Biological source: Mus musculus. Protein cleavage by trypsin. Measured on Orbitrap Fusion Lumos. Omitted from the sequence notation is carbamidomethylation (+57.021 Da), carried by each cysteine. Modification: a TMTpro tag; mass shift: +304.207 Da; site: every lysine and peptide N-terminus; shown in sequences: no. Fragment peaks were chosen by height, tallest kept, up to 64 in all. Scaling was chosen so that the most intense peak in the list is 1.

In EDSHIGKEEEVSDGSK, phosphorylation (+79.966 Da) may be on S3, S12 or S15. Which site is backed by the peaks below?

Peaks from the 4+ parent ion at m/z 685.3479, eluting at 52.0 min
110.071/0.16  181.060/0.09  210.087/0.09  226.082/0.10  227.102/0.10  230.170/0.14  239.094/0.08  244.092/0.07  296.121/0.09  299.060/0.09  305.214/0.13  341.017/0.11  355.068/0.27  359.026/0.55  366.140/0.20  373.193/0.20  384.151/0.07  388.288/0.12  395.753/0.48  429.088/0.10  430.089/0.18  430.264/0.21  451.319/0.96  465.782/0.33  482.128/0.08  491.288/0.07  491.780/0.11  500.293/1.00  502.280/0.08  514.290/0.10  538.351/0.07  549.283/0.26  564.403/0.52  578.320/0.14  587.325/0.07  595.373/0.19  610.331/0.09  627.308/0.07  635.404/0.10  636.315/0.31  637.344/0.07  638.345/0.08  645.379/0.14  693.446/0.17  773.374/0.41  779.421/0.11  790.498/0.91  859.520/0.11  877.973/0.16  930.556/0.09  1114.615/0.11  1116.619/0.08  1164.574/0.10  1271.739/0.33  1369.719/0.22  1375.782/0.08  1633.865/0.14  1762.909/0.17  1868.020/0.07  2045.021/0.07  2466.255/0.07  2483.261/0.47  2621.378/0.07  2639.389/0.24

Localization to S12 is in line with y2 at 538.351 and y3 at 595.373; localization to S15 is not. S12 fits b3 at 636.315, b4 at 773.374 and b10 at 1762.909; the alternative, S3, fails to. With the modification at S12, the peptide reads EDSHIGKEEEVS(ph)DGSK.

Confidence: secure
Peak identities:
  110.071 Imm-H
  305.214 cleaved tag
  451.319 y1
  502.280 b8 3+
  538.351 y2
  549.283 b2
  595.373 y3
  636.315 b3
  773.374 b4
  779.421 y5-H3PO4
  877.973 y11-H3PO4 2+
  1375.782 b7
  1633.865 b9
  1762.909 b10
  1868.020 y12-H3PO4